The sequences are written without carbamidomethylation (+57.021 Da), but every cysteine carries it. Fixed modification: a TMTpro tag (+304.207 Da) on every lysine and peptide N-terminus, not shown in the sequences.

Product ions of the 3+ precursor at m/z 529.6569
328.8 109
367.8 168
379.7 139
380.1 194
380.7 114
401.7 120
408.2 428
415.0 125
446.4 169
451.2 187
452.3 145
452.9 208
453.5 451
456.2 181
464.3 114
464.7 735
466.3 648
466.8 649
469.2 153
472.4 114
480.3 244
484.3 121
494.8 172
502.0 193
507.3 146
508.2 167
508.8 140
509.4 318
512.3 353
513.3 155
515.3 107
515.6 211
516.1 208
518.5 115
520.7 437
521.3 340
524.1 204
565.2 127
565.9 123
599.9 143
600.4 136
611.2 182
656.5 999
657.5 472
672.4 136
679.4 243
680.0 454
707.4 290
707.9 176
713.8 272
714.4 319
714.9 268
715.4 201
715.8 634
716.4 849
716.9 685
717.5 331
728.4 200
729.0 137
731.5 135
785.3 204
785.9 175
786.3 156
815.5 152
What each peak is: b(9)++ or y(6) at 656.5, b(5)++ at 466.3, y(4) at 446.4, b(8)++ at 599.9, y(6)++ at 328.8
Matches:
1) REVLEPLGLTR, 90%
Modified residues: only the fixed ones | Molecular formula: C64[13C]7H124N18[15N]2O20 | Theoretical neutral mass: 1585.9476 Da | Precursor mass error: +0.8 ppm | From protein: Beta-lactamase (KY5_4029c, A0A291QC29) | Neutral mass: 1585.949 Da | Order not shown by the fragments: R1-E5, P6-L7, L9-R11

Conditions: Species of origin: Streptomyces formicae. Peptides were generated by digestion with trypsin. Mass spectrometer: Orbitrap Eclipse. Fragmentation method: CID. Fragment tolerance: 0.5 m/z.